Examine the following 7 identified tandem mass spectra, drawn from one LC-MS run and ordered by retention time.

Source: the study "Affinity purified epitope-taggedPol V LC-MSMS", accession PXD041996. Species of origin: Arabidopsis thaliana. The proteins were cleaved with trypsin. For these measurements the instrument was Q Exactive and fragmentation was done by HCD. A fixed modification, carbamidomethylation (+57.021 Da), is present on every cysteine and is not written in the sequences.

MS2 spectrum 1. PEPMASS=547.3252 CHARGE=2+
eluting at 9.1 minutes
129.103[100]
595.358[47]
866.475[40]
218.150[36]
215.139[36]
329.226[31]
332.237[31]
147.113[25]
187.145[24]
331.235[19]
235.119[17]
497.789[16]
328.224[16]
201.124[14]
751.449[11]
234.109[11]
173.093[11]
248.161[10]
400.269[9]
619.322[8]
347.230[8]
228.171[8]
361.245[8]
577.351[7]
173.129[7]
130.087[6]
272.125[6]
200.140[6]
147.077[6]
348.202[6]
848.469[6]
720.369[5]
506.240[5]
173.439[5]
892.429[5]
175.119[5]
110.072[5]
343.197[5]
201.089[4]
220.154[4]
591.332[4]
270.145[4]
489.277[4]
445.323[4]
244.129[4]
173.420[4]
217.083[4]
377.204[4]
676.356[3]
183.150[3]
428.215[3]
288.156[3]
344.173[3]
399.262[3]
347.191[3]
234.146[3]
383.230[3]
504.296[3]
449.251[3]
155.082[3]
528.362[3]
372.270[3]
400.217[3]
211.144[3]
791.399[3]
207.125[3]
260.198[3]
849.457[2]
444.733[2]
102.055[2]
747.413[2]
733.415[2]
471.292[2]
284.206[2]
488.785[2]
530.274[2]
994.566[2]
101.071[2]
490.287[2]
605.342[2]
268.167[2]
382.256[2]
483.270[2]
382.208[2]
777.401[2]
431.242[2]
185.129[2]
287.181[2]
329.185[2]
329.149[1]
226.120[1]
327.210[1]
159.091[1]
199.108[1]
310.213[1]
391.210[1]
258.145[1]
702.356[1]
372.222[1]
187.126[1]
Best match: VKDGVPHLTK
Confidence: 99%
Could also be: none
Calculated mass: 1092.6291 Da; Stretches of unproven order: P6-H7
Marked peaks: 110.072 Imm-H, 129.103 y1-H2O, 130.087 y1-NH3, 147.113 y1, 211.144 b2-NH3, 228.171 b2, 248.161 y2, 272.125 int(DGV), 343.197 b3, 348.202 int(PHL), 361.245 y3, 382.208 b4-H2O, 391.210 int(GVPH), 400.217 b4, 449.251 int(PHLT), 488.785 y9-H2O²⁺, 489.277 y9-NH3²⁺, 497.789 y9²⁺, 577.351 y5-H2O, 595.358 y5, 751.449 y7, 848.469 y8-H2O, 866.475 y8, 994.566 y9
Probably mixed in: AEDTGELTEK (2+, m/z 546.76): 201.089 b2, 377.204 y3, 490.287 y4, 676.356 y6, 777.401 y7, 892.429 y8

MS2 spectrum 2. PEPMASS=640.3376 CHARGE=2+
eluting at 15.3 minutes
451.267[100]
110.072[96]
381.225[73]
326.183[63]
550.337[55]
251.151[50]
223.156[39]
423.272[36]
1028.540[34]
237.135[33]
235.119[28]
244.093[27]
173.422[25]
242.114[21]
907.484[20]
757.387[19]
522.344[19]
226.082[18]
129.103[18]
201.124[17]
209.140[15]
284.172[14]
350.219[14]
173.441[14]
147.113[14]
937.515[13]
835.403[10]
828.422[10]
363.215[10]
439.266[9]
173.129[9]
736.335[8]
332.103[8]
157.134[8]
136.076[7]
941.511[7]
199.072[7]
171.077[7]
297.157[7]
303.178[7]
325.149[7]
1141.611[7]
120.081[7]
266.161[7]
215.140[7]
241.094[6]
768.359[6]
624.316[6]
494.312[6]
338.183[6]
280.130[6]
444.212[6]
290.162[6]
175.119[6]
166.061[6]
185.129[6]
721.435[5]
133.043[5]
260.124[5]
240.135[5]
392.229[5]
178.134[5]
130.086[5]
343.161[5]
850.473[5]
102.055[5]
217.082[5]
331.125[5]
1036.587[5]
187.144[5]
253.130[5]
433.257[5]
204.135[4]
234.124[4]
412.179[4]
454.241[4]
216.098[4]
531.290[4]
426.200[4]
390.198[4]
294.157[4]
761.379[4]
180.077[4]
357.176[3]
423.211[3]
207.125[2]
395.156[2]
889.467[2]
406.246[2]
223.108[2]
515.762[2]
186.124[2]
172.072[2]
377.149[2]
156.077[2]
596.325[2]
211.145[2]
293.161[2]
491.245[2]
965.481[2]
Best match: ENVSENLIPHK
Confidence: 99%
Could also be: none
Calculated mass: 1278.6568 Da; Stretches of unproven order: E1-N2, N6-L7
Marked peaks: 102.055 a1, 110.072 Imm-H, 129.103 y1-H2O, 130.086 y1-NH3, 147.113 y1, 216.098 a2, 226.082 b2-H2O, 244.093 b2, 266.161 y2-H2O, 284.172 y2, 325.149 b3-H2O, 331.125 int(SEN), 343.161 b3, 357.176 int(ENL), 363.215 y3-H2O, 381.225 y3, 412.179 b4-H2O, 444.212 int(SENL), 494.312 y4, 721.435 y6, 768.359 b7-H2O, 850.473 y7, 937.515 y8, 1036.587 y9

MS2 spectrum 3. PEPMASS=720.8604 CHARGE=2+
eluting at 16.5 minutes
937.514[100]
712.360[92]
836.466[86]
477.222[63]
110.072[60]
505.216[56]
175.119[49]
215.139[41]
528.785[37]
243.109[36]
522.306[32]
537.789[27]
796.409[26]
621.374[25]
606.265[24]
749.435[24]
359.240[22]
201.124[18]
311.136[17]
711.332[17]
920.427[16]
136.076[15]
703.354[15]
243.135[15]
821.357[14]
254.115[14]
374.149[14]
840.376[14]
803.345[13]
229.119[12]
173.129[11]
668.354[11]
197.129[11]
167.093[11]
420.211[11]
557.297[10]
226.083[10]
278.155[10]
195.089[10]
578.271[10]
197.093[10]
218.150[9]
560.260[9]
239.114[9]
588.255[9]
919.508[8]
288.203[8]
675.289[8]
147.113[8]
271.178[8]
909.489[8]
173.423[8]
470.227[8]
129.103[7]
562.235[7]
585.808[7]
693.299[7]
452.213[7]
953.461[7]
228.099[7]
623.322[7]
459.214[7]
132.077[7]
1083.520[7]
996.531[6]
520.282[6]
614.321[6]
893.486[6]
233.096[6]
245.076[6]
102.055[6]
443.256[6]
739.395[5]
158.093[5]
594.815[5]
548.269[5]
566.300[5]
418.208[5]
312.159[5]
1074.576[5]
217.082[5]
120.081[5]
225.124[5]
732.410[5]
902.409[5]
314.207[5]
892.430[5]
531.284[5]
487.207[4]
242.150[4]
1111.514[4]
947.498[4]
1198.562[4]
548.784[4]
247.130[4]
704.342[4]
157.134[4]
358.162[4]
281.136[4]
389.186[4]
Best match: LDESSLGAHLNER
Confidence: 90%
Could also be: none
Calculated mass: 1439.7005 Da; Stretches of unproven order: L1-D2, N11-E12
Marked peaks: 102.055 Imm-E, 110.072 Imm-H, 158.093 y1-NH3, 175.119 y1, 201.124 a2, 229.119 b2, 358.162 b3, 418.208 y3, 531.284 y4, 668.354 y5, 739.395 y6, 796.409 y7, 892.430 b9-H2O, 909.489 y8, 996.531 y9

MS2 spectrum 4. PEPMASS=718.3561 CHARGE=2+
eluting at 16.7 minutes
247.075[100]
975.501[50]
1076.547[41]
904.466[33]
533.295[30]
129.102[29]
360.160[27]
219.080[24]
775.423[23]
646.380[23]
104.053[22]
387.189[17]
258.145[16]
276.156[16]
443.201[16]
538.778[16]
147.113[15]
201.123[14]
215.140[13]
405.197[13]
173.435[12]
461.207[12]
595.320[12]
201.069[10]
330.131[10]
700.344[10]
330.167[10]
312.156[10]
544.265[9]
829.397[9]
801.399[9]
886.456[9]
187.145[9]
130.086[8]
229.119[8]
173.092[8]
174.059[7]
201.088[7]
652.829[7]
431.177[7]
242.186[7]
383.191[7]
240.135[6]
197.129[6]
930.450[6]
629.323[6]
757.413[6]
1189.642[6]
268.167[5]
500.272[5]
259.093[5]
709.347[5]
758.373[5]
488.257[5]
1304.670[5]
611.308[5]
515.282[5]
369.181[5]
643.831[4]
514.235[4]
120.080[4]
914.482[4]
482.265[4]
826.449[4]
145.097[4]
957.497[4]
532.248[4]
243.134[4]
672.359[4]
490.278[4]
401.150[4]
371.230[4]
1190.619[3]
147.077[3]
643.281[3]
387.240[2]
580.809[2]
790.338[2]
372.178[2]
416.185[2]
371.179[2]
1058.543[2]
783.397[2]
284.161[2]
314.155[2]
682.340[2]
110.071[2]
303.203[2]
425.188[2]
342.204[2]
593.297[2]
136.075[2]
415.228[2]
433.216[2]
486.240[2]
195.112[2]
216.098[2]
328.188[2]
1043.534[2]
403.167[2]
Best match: MDLTAEELKEEK
Confidence: 99%
Could also be: none
Calculated mass: 1434.6912 Da; Stretches of unproven order: none
Marked peaks: 104.053 Imm-M, 129.102 y1-H2O, 130.086 y1-NH3, 145.097 int(TA-CO), 147.113 y1, 173.092 int(TA), 187.145 int(LT-CO), 197.129 int(LT-H2O), 201.088 int(AE), 201.123 int(DL-CO), 215.140 int(LT), 219.080 a2, 229.119 int(DL), 242.186 int(LK), 243.134 int(EL), 247.075 b2, 258.145 y2-H2O, 259.093 int(EE), 276.156 y2, 312.156 int(DLT-H2O), 330.131 int(AEE), 330.167 int(DLT), 360.160 b3, 371.230 int(ELK), 372.178 int(EEL), 387.189 y3-H2O, 405.197 y3, 431.177 int(TAEE), 433.216 a4, 443.201 b4-H2O, 461.207 b4, 488.257 y8²⁺, 500.272 int(EELK), 514.235 b5-H2O, 515.282 y4-H2O, 532.248 b5, 533.295 y4, 538.778 y9²⁺, 595.320 y10²⁺, 643.281 b6-H2O, 643.831 y11-H2O²⁺, 646.380 y5, 652.829 y11²⁺, 709.347 p-H2O²⁺, 757.413 y6-H2O, 775.423 y6, 790.338 b7, 886.456 y7-H2O, 904.466 y7, 957.497 y8-H2O, 975.501 y8, 1058.543 y9-H2O, 1076.547 y9, 1189.642 y10, 1304.670 y11

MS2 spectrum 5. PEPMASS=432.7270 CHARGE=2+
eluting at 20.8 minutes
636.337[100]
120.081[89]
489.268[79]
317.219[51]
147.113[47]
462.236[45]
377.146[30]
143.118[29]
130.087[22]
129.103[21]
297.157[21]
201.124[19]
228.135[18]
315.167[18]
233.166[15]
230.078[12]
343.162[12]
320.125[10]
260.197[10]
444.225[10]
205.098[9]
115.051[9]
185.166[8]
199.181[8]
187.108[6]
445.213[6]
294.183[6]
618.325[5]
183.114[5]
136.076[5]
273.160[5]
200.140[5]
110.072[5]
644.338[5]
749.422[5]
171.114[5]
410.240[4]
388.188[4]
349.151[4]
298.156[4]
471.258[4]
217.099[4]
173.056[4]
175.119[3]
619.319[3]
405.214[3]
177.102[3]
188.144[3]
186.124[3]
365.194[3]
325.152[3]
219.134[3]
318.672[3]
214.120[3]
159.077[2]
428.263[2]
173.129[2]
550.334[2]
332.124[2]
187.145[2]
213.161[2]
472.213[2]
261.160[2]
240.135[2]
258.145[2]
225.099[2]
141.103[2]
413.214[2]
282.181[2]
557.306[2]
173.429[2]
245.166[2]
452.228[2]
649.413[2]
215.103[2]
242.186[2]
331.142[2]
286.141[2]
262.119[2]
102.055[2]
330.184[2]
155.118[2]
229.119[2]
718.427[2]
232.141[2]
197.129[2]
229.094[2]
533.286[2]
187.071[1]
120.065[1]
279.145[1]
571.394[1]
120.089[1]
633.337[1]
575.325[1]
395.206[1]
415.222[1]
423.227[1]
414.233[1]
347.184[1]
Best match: DLNVEFK
Confidence: 99%
Could also be: none
Calculated mass: 863.4389 Da; Stretches of unproven order: none
Marked peaks: 102.055 Imm-E, 120.081 Imm-F, 129.103 y1-H2O, 130.087 y1-NH3, 147.113 y1, 201.124 a2, 229.119 b2, 294.183 y2, 315.167 a3, 318.672 y5²⁺, 325.152 b3-H2O, 343.162 b3, 405.214 y3-H2O, 423.227 y3, 618.325 y5-H2O, 636.337 y5, 749.422 y6

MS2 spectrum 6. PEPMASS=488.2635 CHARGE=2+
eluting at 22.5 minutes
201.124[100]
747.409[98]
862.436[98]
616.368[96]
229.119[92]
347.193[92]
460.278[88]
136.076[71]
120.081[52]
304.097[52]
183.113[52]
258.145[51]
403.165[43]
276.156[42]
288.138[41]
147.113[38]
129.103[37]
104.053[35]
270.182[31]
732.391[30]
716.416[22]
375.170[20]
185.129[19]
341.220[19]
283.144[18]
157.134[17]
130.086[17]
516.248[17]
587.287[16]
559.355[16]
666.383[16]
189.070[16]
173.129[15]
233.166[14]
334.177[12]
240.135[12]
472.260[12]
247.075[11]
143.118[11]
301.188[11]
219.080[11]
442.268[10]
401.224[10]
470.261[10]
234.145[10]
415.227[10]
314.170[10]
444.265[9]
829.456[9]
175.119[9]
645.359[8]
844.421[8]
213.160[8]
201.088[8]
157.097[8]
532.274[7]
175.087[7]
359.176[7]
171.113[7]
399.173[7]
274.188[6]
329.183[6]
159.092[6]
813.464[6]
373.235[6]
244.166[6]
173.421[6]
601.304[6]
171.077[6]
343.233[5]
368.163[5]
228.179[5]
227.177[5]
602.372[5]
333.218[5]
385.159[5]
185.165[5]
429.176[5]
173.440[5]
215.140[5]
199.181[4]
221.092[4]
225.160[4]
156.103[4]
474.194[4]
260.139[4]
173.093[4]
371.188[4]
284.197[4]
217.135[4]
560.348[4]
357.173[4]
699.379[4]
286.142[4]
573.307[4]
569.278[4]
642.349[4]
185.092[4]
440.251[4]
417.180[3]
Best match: IDMGVLAEK
Confidence: 99%
Could also be: none
Calculated mass: 974.5107 Da; Protein's organism: Arabidopsis thaliana; Stretches of unproven order: none
Marked peaks: 104.053 Imm-M, 129.103 y1-H2O, 130.086 y1-NH3, 147.113 y1, 157.097 int(GV), 157.134 int(LA-CO), 173.093 int(AE-CO), 185.129 int(LA), 185.165 int(VL-CO), 189.070 int(MG), 201.088 int(AE), 201.124 a2, 213.160 int(VL), 219.080 int(DM-CO), 229.119 b2, 247.075 int(DM), 258.145 y2-H2O, 270.182 int(GVL), 276.156 y2, 284.197 int(VLA), 288.138 int(MGV), 304.097 int(DMG), 314.170 int(LAE), 329.183 y3-H2O, 341.220 int(GVLA), 347.193 y3, 399.173 b4-H2O, 401.224 int(MGVL), 403.165 int(DMGV), 417.180 b4, 442.268 y4-H2O, 460.278 y4, 516.248 b5, 616.368 y6, 747.409 y7, 844.421 y8-H2O, 862.436 y8

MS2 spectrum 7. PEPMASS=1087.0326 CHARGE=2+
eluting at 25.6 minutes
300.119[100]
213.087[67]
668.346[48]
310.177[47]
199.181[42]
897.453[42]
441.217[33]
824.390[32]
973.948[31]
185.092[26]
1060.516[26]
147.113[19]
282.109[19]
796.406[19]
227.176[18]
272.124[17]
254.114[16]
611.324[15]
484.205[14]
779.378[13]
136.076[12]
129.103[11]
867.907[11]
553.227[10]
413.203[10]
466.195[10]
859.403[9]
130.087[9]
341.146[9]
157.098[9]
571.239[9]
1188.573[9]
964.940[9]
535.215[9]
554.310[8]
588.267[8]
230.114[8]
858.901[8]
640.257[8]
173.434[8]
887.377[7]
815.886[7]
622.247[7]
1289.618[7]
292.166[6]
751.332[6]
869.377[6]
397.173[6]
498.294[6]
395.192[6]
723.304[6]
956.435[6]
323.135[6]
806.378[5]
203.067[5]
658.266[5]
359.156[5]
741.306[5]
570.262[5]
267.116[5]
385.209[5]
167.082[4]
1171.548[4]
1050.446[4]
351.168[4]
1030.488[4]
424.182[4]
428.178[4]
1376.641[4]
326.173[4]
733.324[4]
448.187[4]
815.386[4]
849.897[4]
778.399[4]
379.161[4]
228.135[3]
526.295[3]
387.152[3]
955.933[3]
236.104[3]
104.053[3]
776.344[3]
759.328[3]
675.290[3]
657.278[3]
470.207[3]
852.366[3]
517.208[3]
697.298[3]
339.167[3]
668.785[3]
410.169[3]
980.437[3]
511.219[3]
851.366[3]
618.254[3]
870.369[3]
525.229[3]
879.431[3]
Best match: ILPDSPSSSTQYTQGGLMYK
Confidence: 99%
Could also be: none
Calculated mass: 2172.0409 Da; Stretches of unproven order: P3-D4, P6-S9, G16-L17
Marked peaks: 104.053 Imm-M, 129.103 y1-H2O, 130.087 y1-NH3, 136.076 Imm-Y, 147.113 y1, 157.098 int(SP-CO), 167.082 int(SP-H2O), 185.092 int(SP), 199.181 a2, 203.067 int(DS), 213.087 int(PD), 227.176 b2, 228.135 int(GGL), 230.114 int(TQ), 254.114 int(SPS-H2O), 272.124 int(SPS), 282.109 int(PDS-H2O), 292.166 y2-H2O, 300.119 int(PDS), 310.177 y2, 326.173 int(LPD), 359.156 int(SPSS), 387.152 int(DSPS), 397.173 int(PDSP), 413.203 int(LPDS), 441.217 y3, 484.205 int(PDSPS), 571.239 int(PDSPSS), 588.267 int(PSSSTQ), 611.324 y5, 668.346 y6, 796.406 y7, 815.386 y15-H2O²⁺, 815.886 y15-H2O²⁺ 13C, 824.390 y15²⁺, 858.901 y16-H2O²⁺, 859.403 y16-H2O²⁺ 13C, 867.907 y16²⁺, 897.453 y8, 964.940 y18-H2O²⁺, 973.948 y18²⁺, 1030.488 y19²⁺, 1060.516 y9, 1171.548 y10-NH3, 1188.573 y10, 1289.618 y11